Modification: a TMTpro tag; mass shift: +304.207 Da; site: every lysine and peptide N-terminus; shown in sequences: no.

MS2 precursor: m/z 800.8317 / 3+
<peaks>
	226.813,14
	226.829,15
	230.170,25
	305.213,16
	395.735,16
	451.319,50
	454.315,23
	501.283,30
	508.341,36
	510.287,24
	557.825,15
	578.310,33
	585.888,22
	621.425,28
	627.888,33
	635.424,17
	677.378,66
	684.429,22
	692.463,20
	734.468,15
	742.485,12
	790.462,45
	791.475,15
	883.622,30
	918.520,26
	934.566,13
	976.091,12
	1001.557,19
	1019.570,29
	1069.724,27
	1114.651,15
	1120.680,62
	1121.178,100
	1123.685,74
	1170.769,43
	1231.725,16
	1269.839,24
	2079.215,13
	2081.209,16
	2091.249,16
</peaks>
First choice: KGLPYSIVNQALGK
ID confidence: 0.99
Molecular formula: C92[13C]21H189N21[15N]6O28 | Share of listed intensity explained: 21% | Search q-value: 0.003 | Observed mass: 2399.473 Da | Residues whose order the peaks leave open: K1-L3, P4-S6, N9-Q10
Annotated peaks: 305.213 (cleaved tag); 451.319 (y1); 454.315 (b3 2+); 508.341 (y2); 621.425 (y3); 627.888 (b6 2+); 684.429 (b7 2+); 692.463 (y4); 934.566 (y6)

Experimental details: Proteins were cut into peptides with trypsin. Data acquired on Orbitrap Fusion Lumos.